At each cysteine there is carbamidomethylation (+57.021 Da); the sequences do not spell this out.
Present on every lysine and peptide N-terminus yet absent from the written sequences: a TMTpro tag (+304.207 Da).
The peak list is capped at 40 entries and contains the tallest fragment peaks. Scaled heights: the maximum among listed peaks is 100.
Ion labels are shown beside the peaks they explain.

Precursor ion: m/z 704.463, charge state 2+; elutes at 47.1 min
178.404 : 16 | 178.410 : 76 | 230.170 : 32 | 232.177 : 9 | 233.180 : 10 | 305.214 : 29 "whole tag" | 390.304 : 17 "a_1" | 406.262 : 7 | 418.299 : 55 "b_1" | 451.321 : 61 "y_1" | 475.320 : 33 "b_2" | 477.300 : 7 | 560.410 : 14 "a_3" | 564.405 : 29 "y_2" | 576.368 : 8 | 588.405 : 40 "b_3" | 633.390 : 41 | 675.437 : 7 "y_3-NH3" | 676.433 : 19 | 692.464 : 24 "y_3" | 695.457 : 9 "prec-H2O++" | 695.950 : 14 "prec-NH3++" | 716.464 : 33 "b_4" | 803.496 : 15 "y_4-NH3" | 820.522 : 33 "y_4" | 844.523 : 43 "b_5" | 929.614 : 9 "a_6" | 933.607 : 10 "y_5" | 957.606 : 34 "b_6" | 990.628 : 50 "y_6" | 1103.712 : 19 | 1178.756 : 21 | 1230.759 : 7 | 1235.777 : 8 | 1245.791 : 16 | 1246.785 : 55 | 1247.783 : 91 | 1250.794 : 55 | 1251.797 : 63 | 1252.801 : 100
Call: LGIQQLK, probability 0.99
Modified residues: only the fixed ones; Chemical formula: C52[13C]14H116N12[15N]4O16; Calculated monoisotopic mass: 1406.9106 Da; Bond coverage: 6 of 6; Species: Homo sapiens; Measured neutral mass: 1406.911 Da

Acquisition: The material is from Homo sapiens. Conditions of this sample: strain: HCT116; material: cell lysate; extract: soluble fraction after 48-58 °C heat gradient; multiplexed treatments: water control, O-acetyl-ADP-ribose, ADP-ribose, nicotinamide, NAD, AMP (1 mM each). Enzyme used for proteolysis: trypsin. Instrument: Orbitrap Fusion Lumos (fragmentation by HCD).